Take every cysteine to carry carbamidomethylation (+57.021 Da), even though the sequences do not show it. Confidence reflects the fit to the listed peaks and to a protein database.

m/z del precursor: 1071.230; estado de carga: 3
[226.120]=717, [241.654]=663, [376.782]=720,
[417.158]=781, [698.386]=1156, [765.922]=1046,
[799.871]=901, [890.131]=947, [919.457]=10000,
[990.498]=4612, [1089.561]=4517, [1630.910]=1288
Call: LRPLSYPQTDVFLVCFSVVAPASFENVR - about even, 60%
Labelled peaks: int PQ at 226.120; b13^2 at 765.922; y8 at 919.457; y9 at 990.498; y10 at 1089.561

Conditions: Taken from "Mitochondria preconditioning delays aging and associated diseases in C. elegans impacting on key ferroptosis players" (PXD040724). The sample originates from Caenorhabditis elegans. Conditions of this sample: material: whole worms; extract: tryptic digest of worm lysate. The proteins underwent trypsin digestion. Instrument used: Q Exactive.